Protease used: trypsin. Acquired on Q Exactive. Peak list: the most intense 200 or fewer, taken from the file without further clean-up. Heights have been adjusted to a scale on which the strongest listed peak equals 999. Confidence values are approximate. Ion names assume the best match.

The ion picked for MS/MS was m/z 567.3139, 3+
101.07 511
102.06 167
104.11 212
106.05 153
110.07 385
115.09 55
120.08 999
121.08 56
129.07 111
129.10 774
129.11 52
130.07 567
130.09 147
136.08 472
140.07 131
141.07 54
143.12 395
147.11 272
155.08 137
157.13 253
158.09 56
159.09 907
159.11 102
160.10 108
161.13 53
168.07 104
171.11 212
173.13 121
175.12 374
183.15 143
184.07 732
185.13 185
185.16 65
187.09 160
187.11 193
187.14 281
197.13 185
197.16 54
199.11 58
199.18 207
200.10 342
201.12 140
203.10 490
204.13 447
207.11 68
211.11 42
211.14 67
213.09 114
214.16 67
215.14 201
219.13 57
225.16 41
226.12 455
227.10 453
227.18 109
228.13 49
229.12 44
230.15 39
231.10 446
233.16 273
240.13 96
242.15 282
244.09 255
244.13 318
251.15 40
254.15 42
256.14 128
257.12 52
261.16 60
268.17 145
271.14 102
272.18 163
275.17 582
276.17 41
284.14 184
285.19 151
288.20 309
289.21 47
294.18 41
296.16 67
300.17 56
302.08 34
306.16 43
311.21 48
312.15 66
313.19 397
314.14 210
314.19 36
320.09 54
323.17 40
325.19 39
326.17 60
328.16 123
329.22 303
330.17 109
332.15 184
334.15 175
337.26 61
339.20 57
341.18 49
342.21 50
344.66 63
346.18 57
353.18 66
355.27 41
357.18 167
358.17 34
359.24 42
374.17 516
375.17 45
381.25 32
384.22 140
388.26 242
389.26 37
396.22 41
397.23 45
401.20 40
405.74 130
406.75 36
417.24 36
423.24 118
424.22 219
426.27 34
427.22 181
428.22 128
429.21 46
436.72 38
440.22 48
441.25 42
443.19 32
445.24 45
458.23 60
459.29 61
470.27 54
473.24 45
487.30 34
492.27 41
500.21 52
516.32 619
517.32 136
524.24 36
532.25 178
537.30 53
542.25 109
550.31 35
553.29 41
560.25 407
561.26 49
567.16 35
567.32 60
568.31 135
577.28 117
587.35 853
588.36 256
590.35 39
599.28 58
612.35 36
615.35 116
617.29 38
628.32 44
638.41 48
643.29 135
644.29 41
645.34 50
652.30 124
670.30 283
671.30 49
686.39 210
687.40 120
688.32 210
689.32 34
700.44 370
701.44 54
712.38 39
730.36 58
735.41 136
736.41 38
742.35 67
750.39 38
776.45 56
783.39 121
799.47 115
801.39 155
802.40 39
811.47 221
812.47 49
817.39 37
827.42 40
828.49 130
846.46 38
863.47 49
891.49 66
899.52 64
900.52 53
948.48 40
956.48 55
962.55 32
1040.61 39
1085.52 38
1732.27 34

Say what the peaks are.
147.11 y1
204.13 y2
275.17 y3
388.26 y4
459.29 y5
230.15 y5(2+)
516.32 y6
587.35 y7
294.18 y7(2+)
700.44 y8
828.49 y9
899.52 y10
735.41 y15(2+)
231.10 b2
332.15 b3
445.24 b4
560.25 b5
688.32 b6
801.39 b7
129.10 y1-H2O
130.09 y1-NH3
187.11 y2-NH3
342.21 y8-NH3(2+)
811.47 y9-NH3
213.09 b2-H2O
314.14 b3-H2O
427.22 b4-H2O
542.25 b5-H2O
670.30 b6-H2O
671.30 b6-NH3
783.39 b7-H2O
203.10 a2
417.24 a4
200.10 internal AGA
242.15 internal LAG
312.15 internal TID-H2O
313.19 internal QLA
330.17 internal TID
357.18 internal IDQ
384.22 internal AQLA
426.27 internal LAQL
458.23 internal TIDQ
101.07 immonium Q
102.06 immonium E
314.19 internal QLA M+1
389.26 y4 M+1
517.32 y6 M+1
561.26 b5 M+1
588.36 y7 M+1
689.32 b6 M+1
701.44 y8 M+1
802.40 b7 M+1
812.47 y9-NH3 M+1
900.52 y10 M+1

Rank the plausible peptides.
{"TETIDQLAQLAGALAGK": "confident"}

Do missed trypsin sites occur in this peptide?
No missed cleavages.

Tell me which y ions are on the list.
y1, y2, y3, y4, y5, y6, y7, y8, y9, y10 and y15.